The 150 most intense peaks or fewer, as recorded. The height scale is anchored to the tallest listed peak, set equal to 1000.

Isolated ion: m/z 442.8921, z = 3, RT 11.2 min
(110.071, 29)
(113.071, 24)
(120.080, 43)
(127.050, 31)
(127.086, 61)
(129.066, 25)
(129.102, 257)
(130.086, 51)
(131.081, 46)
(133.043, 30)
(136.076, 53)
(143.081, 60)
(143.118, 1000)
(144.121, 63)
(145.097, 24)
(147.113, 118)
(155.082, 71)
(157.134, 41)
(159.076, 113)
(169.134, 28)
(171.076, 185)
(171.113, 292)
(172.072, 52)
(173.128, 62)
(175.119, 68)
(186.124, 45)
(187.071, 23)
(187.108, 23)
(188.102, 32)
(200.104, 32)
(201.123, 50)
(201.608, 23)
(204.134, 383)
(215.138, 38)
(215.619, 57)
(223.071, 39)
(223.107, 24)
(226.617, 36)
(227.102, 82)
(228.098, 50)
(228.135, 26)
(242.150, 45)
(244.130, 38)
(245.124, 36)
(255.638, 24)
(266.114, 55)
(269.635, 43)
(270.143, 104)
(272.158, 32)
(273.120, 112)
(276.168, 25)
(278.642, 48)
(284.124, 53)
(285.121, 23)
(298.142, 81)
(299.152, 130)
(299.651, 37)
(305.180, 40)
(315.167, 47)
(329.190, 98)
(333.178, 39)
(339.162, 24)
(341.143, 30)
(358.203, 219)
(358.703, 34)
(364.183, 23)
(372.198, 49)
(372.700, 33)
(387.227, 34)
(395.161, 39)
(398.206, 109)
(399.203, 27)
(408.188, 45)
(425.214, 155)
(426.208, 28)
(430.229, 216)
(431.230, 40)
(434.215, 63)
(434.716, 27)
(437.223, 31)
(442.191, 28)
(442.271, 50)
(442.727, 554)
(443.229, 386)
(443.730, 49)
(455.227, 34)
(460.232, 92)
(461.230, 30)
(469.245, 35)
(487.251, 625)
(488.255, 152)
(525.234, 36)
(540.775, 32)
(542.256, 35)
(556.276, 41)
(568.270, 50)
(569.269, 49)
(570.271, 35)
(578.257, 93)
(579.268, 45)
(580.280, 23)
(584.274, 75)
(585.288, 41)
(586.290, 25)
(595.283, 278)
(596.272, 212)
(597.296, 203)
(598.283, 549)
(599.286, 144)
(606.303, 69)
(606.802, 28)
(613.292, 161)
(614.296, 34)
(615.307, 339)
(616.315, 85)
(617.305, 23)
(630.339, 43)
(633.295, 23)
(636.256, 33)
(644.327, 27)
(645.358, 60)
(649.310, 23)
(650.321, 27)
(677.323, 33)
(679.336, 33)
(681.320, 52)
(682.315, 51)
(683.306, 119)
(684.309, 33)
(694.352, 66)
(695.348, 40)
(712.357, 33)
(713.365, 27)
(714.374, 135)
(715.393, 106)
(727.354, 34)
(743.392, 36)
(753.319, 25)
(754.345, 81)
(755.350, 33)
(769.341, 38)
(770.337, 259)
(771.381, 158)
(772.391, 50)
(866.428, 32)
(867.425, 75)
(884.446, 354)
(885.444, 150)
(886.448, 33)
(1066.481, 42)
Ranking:
* GLTGNP[Oxidation]GVQGPEGK (0.90)
Calculated mass: 1325.6575 Da | Bonds covered: 11 of 13 | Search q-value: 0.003 | Taxon: Rattus norvegicus | Neutral mass: 1325.654 Da | Order taken from the database: G1-L2, G4-N5
Assigned peaks: 143.118: a2 | 487.251: y5 | 598.283: y6-17 | 204.134: y2 | 884.446: y9 | 615.307: y6 | 171.113: b2 | 595.283: b7-18 | 129.102: y1-18 | 430.229: y4 | 596.272: b7-17 | 597.296: y6-18 | 171.076: internal P[Oxidation]G | 613.292: b7 | 425.214: b5-18 | 488.255: y5 isotope | 885.444: y9 isotope | 599.286: y6-17 isotope | 714.374: y7 | 299.152: y6-18^2+ | 147.113: y1 | 159.076: internal TG | 273.120: internal TGN | 398.206: internal P[Oxidation]GVQ | 270.143: internal P[Oxidation]GV | 616.315: y6 isotope | 227.102: internal PE | 867.425: y9-17 | 155.082: internal GP | 694.352: b8-18 | 144.121: a2 isotope | 434.215: y9-17^2+ | 127.086: internal GP-28 | 143.081: internal P[Oxidation]G-28 | 215.619: y4^2+ | 266.114: internal GPE-18 | 284.124: internal GPE | 172.072: internal GN | 130.086: y1-17 | 228.098: internal NP[Oxidation] | 315.167: y3-18 | 131.081: internal TG-28 | 186.124: y2-18 | 556.276: b6 | 431.230: y4 isotope | 333.178: y3 | 244.130: y5^2+ | 215.138: internal LT | 299.651: y6-18^2+ isotope | 469.245: y5-18 | 455.227: internal P[Oxidation]GVQG | 614.296: b7 isotope | 712.357: b8 | 886.448: y9 2nd isotope | 200.104: internal NP[Oxidation]-28 | 272.158: b3 | 866.428: y9-18 | 437.223: prec-17^3+ | 341.143: internal GPEG | 434.716: y9-17^2+ isotope | 713.365: b8 isotope | 228.135: internal VQ | 187.108: y2-17 | 285.121: internal GNP[Oxidation] | 187.071: internal EG

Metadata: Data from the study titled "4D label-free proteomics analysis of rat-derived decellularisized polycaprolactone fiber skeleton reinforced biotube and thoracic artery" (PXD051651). Species of origin: Rattus norvegicus. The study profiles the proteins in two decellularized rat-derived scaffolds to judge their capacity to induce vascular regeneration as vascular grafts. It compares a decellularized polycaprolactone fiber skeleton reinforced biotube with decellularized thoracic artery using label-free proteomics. The sample: material: decellularized polycaprolactone fiber reinforced biotube. The enzyme used for digestion was trypsin. The peptide ions were fragmented by HCD; the mass spectrometer was Orbitrap Fusion.